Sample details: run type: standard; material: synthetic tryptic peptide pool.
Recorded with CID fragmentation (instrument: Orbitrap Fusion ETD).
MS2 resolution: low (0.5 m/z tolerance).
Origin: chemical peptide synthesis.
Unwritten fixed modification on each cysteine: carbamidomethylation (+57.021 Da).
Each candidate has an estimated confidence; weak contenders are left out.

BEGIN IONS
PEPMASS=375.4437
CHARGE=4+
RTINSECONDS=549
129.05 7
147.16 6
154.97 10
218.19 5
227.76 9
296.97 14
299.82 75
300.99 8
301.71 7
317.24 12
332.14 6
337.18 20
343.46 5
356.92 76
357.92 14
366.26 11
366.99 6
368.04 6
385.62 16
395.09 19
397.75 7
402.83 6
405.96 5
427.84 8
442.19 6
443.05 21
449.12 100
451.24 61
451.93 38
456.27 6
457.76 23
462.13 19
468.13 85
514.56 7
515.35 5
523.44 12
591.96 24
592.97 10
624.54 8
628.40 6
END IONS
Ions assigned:
147.16,y1 +K
218.19,y2 +A
317.24,y3 +V
227.76,y4++ +H
356.92,y7++ +DSG
405.96,y8++ +P
624.54,y12++
468.13,y14+++ +GP
154.97,b2 +PG
301.71,b6++
451.24,b9++ +SPD
523.44,b11++ +SG
591.96,b12++ +H
395.09,b12+++
129.05,y1-H2O
299.82,y6++ or y9+++
449.12,y9++ or y13+++
Proposed sequence: PGPGHRSPDSGHVAK
ID confidence: 99%
PTMs: none
Formula: C63H99N23O20
Calculated monoisotopic mass: 1497.7437 Da
Error: +1.3 ppm
Matched intensity: 66%
Backbone bonds with an ion: 11 of 14